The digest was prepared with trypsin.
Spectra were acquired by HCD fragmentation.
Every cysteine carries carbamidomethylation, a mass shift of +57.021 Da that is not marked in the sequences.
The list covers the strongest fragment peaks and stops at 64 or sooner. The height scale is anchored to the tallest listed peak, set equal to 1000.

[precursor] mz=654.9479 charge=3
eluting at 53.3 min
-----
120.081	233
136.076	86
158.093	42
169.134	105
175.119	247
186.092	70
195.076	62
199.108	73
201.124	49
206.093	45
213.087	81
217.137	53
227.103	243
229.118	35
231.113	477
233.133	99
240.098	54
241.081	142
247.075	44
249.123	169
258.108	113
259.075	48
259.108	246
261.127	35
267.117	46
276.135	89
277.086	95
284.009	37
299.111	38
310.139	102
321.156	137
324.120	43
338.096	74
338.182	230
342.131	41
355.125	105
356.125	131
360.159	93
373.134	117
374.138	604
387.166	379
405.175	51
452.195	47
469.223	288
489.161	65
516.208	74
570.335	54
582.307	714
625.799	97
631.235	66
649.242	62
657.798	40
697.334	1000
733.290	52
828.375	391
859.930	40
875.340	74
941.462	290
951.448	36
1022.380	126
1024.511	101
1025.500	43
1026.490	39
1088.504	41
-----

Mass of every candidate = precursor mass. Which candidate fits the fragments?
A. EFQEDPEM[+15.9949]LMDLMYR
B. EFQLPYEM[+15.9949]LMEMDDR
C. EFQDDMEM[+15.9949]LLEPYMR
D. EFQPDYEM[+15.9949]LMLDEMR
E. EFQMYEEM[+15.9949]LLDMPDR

Option A. b and y ions with a match: 13 for A, 2 for B, 3 for C, 2 for D and 2 for E.

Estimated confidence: firm, 99%
Peak identities:
| m/z | ion |
|---|---|
| 697.334 | y5 |
| 582.307 | y4 |
| 374.138 | int PEM[+15.9949] |
| 828.375 | y6 |
| 387.166 | b3-18 |
| 941.462 | y7 |
| 469.223 | y3 |
| 175.119 | y1 |
| 259.108 | b2-18 |
| 227.103 | int PE |
| 120.081 | imm. F |
| 338.182 | y2 |
| 249.123 | a2 |
| 321.156 | y2-17 |
| 356.125 | int PEM[+15.9949]-18 |
| 1022.380 | b8 |
| 373.134 | int QED |
| 258.108 | int QE |
| 355.125 | int QED-18 |
| 233.133 | int M[+15.9949]L-28 |
| 625.799 | y10-64^2 |
| 277.086 | int EM[+15.9949] |
| 360.159 | int LMD |
| 276.135 | int FQ |
| 136.076 | imm. Y |
| 213.087 | int DP |
| 516.208 | b4-18 |
| 875.340 | b7 |
| 199.108 | int PE-28 |
| 631.235 | b5-18 |
| 649.242 | b5 |
| 240.098 | int QE-18 |
| 733.290 | int PEM[+15.9949]LMD |
| 405.175 | b3 |
| 201.124 | int DL-28 |
| 259.075 | int EM[+15.9949]-18 |
| 452.195 | y3-17 |
| 247.075 | int MD |
| 324.120 | int EDP-18 |
| 158.093 | y1-17 |
| 342.131 | int EDP |
| 1088.504 | y8 |
| 657.798 | y10^2 |
| 229.118 | int DL |
| 261.127 | int M[+15.9949]L |